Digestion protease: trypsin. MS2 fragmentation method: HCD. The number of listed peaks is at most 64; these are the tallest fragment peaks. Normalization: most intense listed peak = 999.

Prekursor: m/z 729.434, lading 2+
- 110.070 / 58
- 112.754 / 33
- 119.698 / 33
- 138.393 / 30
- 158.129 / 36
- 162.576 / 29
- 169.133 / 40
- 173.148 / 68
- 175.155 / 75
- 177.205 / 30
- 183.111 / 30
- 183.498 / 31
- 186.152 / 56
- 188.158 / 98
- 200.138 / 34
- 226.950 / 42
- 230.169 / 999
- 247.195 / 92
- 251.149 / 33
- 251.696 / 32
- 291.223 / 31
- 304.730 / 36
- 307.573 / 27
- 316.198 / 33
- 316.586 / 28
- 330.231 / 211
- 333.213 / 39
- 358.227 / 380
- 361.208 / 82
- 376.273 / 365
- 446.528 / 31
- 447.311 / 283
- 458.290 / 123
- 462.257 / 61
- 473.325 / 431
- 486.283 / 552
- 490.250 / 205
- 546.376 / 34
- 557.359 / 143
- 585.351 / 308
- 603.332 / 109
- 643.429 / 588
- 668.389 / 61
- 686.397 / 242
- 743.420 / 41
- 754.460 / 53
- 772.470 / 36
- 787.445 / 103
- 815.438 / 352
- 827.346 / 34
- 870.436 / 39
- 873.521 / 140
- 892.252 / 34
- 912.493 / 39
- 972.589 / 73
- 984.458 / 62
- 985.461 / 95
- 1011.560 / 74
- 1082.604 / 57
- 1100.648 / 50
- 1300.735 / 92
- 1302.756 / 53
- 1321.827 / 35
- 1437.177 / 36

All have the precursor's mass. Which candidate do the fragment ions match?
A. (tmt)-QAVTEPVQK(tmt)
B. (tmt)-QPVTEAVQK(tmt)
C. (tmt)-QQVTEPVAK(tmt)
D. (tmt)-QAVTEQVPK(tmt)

Option C. Matched b and y ions: 4 for A, 4 for B, 16 for C and 5 for D.

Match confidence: confident, 99%
Peak assignments:
mz,ion
376.27,y1
447.31,y2
546.38,y3
643.43,y4
772.47,y5
873.52,y6
972.59,y7
1100.65,y8
358.23,b1
486.28,b2
585.35,b3
686.40,b4
815.44,b5
912.49,b6
1011.56,b7
1082.60,b8
754.46,y5-H2O
668.39,b4-H2O
330.23,a1
458.29,a2
557.36,a3
787.45,a5
230.17,whole tag